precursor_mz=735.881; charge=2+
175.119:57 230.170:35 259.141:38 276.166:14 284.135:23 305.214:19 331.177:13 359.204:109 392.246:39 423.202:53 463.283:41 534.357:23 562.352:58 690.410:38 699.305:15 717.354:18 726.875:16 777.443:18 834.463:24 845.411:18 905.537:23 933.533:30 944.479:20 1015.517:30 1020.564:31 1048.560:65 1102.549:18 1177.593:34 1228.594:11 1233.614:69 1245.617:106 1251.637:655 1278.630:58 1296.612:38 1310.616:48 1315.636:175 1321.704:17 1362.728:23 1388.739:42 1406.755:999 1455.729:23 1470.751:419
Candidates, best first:
1) [+304.2071]-SAVQSGVDM[+15.9949]TR [confident]
Formula: C53[13C]7H104N16[15N]2O22S
Intensity explained: 36%
Bonds covered: 10 of 10
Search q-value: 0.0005
Source protein: Perilipin (LOC103068007, A0A9F2WB72)
Protein positions: 179-189
Species: Python bivittatus
Residues the ladder does not order: none
Explained peaks: 175.119 y1; 276.166 y2; 423.202 y3; 392.246 b1; 463.283 b2; 562.352 b3; 690.410 b4; 777.443 b5; 834.463 b6; 933.533 b7; 1048.560 b8; 259.141 y2-NH3; 359.204 y3-CH4SO; 717.354 y7-CH4SO; 845.411 y8-CH4SO; 944.479 y9-CH4SO; 1015.517 y10-CH4SO; 1177.593 b9-H2O; 1278.630 b10-H2O; 534.357 a3; 905.537 a7; 1020.564 a8; 726.875 precursor-H2O 2+; 1470.751 precursor; 305.214 whole tag

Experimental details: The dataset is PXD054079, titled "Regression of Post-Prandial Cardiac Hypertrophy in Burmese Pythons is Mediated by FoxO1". The analysed material came from Python bivittatus. The sample: material: heart ventricle tissue; mixed: pooled feeding timepoints (TMT multiplex). Proteins were cut into peptides with trypsin. Instrument: Q Exactive HF-X. Where isotope peaks gave a fragment's charge, it was converted to its singly charged m/z.